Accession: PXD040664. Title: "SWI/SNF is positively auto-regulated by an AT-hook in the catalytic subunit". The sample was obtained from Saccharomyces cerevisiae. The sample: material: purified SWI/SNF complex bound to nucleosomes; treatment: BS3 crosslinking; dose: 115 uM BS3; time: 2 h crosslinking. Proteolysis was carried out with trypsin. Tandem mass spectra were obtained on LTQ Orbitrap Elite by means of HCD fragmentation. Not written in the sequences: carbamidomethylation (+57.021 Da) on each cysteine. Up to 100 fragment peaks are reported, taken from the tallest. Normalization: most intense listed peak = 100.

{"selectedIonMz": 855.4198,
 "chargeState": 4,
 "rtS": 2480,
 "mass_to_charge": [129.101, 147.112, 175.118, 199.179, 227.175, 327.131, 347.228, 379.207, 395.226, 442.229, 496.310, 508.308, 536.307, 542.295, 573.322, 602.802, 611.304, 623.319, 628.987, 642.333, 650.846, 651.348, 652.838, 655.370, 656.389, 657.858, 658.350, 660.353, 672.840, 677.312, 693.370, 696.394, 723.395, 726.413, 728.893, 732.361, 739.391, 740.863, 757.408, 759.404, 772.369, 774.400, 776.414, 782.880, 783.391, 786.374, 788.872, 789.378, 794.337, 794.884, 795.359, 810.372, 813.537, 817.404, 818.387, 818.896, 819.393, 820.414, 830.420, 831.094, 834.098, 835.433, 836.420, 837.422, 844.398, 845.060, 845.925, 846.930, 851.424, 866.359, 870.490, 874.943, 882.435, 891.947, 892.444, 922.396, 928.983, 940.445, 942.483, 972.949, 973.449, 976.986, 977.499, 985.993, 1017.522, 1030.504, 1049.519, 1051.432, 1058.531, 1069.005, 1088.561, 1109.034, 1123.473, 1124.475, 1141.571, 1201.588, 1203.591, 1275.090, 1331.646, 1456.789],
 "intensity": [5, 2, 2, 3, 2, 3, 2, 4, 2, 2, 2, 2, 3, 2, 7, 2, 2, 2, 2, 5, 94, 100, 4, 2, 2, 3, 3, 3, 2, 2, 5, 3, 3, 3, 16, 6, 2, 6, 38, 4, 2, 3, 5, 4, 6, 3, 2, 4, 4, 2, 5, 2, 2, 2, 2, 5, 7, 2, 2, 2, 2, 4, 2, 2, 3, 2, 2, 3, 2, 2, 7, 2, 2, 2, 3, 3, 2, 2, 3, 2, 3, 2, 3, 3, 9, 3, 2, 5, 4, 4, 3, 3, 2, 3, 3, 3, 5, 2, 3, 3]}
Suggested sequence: LPGKVNTKEEFAAAPNDTSSGTN[+0.9840]AM[+15.9949]LPSPESLK, probability 0.85 / another sequence or form, probability 0.15
PTMs: deamidation on N23 and oxidation on M25
Mass error: -3.2 ppm
Bond coverage: 15 of 32
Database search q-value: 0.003
Protein: SWI/SNF chromatin-remodeling complex subunit SNF5 (SNF5, P18480)
Precursor neutral mass: 3417.650 Da
Residues the ladder does not order: L1-A12, P15-D17, S20-T22, P29-E30, S31-L32
Fragment matches:
  129.101 y1-H2O+
  147.112 y1+
  327.131 int(PND)
  347.228 y3+
  379.207 y7++
  395.226 int(LPSP)
  573.322 y5+
  611.304 int(PSPESL)
  657.858 b12++
  660.353 y6+
  693.370 b13++
  728.893 b14++
  739.391 y7-H2O+
  757.408 y7+
  810.372 y16-NH3++
  818.896 y16++
  819.393 y16++ isotope
  870.490 y8+
  891.947 b17++
  892.444 b17++ isotope
  942.483 b18++
  972.949 y19-H2O++
  973.449 y19-NH3++
  976.986 b19-H2O++
  985.993 b19++
  1017.522 y9+
  1049.519 b21-NH3++
  1088.561 y10+
  1201.588 b24++
  1203.591 y11+
  1275.090 b25++
  1331.646 b26++
  1456.789 b14+